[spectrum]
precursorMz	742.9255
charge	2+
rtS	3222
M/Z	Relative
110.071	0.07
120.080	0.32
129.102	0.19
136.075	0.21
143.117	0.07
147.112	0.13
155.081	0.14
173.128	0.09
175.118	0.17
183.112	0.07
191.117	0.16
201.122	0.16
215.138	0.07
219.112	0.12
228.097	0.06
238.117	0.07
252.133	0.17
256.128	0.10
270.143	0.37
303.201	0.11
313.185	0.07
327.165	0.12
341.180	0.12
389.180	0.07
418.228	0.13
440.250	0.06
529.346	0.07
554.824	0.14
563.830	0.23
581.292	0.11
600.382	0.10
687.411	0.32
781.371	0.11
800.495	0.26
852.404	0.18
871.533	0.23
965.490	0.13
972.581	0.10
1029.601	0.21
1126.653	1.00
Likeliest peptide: LSSAPGTALSALQLR, probability 0.99
Mods: none
Error: +0.4 ppm
Explained intensity: 64%
Bond coverage: 10 of 14
From protein: Man1/Src1 C-terminal domain-containing protein (PTTT1_LOCUS20516, A0A8J9X693)
Position in protein: 567-581
Residues the ladder does not order: L1-S2, S3-A4, L12-L14
What each peak is: 155.081 -> int. PG, 173.128 -> a2, 175.118 -> y1, 183.112 -> b2-H2O, 201.122 -> b2, 238.117 -> int. SAP-H2O, 256.128 -> int. SAP, 270.143 -> b3-H2O, 313.185 -> int. ALQ, 327.165 -> int. APGT, 341.180 -> b4-H2O, 440.250 -> int. PGTAL, 529.346 -> y4, 554.824 -> y11-H2O(2+), 563.830 -> y11(2+), 600.382 -> y5, 687.411 -> y6, 800.495 -> y7, 871.533 -> y8, 972.581 -> y9, 1029.601 -> y10, 1126.653 -> y11

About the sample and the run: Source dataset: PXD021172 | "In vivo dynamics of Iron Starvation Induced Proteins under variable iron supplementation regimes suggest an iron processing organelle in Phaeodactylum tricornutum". The biological source of the sample is Phaeodactylum tricornutum. Sample details: material: cells. For digestion, trypsin was used. Mass spectrometer used: Q Exactive Plus.